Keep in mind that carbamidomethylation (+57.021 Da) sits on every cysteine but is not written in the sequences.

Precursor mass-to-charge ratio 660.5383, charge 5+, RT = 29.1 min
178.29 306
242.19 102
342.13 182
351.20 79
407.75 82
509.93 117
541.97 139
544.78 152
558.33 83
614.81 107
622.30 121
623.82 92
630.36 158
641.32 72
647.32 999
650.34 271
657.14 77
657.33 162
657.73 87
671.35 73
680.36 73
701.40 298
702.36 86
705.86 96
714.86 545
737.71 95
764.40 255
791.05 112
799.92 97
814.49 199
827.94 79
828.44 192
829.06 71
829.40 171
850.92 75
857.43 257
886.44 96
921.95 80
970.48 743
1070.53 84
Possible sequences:
* AGKPYLALNCASIPEDAVESELFGHAPEGKK 99%
Calculated monoisotopic mass: 3297.6340 Da
Error: +6.4 ppm
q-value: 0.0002
Source protein: HTH-type transcriptional regulatory protein TyrR (tyrR, P07604)
Location: 254-284
Organism: Escherichia coli
Observed mass: 3297.655 Da
Residues the ladder does not order: A1-L6, S20-A26, P27-K31
Identified fragments:
342.13 → internal PED
351.20 → b7^2+
407.75 → b8^2+
509.93 → y14^3+
544.78 → b10^2+
558.33 → y5
614.81 → b12-H2O^2+
623.82 → b12^2+
630.36 → b6
647.32 → y18^3+
650.34 → y12^2+
657.14 → precursor-NH3^5+
657.33 → precursor-NH3^5+ 13C
671.35 → b13-H2O^2+
680.36 → b13^2+
701.40 → b7
705.86 → y13-H2O^2+
714.86 → y13^2+
737.71 → y21^3+
764.40 → y14^2+
791.05 → y22^3+
799.92 → y15^2+
814.49 → b8
829.06 → y23^3+
829.40 → y23^3+ 13C
850.92 → b16^2+
857.43 → y16^2+
886.44 → b17^2+
921.95 → y17^2+
970.48 → y18^2+
1070.53 → y20^2+

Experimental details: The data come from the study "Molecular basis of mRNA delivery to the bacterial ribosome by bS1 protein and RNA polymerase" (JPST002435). The origin of the sample is Escherichia coli. Recorded for this sample: fraction: peptide SEC fraction 6. Digested with trypsin. MS instrument: Orbitrap Fusion Lumos | fragmentation: HCD.